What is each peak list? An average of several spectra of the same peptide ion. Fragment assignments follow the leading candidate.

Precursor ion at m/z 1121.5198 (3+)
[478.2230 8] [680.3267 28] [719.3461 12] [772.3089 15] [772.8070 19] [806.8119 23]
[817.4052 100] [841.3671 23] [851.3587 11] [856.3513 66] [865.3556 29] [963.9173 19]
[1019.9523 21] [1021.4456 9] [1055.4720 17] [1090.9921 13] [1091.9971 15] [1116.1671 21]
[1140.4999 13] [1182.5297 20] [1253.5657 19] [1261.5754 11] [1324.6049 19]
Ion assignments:
478.2230	y4
841.3671	y7
1182.5297	y10
1253.5657	y11
1324.6049	y12
719.3461	y13^2+
817.4052	y15^2+
680.3267	b6
1140.4999	b10
772.3089	b13^2+
865.3556	b15^2+
1019.9523	b18^2+
1055.4720	b19^2+
1090.9921	b20^2+
1261.5754	b23^2+
806.8119	b14-18^2+
856.3513	b15-18^2+
772.8070	b13^2+ 13C
Likeliest peptide: HTQEAISNC(+57.02)VENC(+57.02)SVPVLAANNIFESEMAK
Assignment confidence: 90%
PTMs: carbamidomethylation on C9 and carbamidomethylation on C13 | Calculated mass: 3361.5377 Da | Explained intensity: 86%

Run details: In terms of species, the sample is from Zea mays. Fragmentation was done with CID.